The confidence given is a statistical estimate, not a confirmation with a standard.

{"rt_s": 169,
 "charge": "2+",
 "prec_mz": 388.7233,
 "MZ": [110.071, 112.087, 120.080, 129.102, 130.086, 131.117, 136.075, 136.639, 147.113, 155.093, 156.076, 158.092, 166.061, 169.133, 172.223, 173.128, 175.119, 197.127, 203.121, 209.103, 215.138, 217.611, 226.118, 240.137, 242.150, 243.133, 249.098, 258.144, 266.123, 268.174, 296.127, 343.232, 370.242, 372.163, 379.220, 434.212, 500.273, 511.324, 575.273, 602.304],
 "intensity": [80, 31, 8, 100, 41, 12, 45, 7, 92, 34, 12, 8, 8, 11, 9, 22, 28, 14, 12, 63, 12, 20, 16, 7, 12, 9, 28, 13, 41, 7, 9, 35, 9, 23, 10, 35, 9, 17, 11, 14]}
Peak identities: y1+ +K = 147.113, y3+ +PV = 343.232, y5+ +PA = 511.324, b2+ +HQ = 266.123, b4+ +PA = 434.212, b4++ = 217.611, y1-H2O+ = 129.102, y1-NH3+ = 130.086, b2-NH3+ = 249.098, Imm-H = 110.071
ID: HQPAPVK
ID confidence: weak, 55%
Runners-up: something else, weak, 45%

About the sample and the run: Source organism: Homo sapiens. Conditions of this sample: strain: A549; material: cell lysate immunoprecipitate; genotype: FGFR3 overexpression; extract: anti-FLAG immunoprecipitation. Protein digestion was performed with trypsin. The spectra come from Orbitrap Exploris 480, and fragmentation was by HCD.